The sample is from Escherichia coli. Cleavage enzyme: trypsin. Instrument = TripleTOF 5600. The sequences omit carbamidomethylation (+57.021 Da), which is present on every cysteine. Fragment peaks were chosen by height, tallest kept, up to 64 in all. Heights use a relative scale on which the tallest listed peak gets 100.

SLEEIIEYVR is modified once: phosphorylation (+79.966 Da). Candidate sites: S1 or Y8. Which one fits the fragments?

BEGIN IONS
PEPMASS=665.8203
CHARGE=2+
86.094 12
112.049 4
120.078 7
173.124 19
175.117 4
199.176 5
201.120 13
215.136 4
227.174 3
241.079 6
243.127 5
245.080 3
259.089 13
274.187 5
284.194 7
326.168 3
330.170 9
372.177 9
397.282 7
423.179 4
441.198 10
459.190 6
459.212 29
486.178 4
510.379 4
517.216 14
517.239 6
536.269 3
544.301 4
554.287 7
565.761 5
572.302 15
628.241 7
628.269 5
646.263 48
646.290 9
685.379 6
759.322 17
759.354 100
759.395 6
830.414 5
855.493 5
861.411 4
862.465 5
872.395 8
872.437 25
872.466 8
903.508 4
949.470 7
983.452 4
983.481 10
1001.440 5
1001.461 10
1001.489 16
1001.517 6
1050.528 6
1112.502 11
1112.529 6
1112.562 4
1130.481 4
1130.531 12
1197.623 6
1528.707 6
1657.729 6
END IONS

It sits on Y8: SLEEIIEY(ph)VR. The site that agrees with b4 at 459.212, y4 at 646.263 and y5 at 759.354 is Y8 and not S1.

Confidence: 0.99
Ions assigned:
imm L/I	86.094
y1	175.117
b2	201.120
y2	274.187
b3	330.170
internal-LEE	372.177
b4-H2O	441.198
b4	459.212
y3	517.216
a5	544.301
b5-H2O	554.287
y8(2+)	565.761
b5	572.302
y4-H2O	628.241
y4	646.263
b6	685.379
y5	759.354
y6	872.437
y7-H2O	983.452
y7	1001.461
y8-H2O	1112.502
y8	1130.531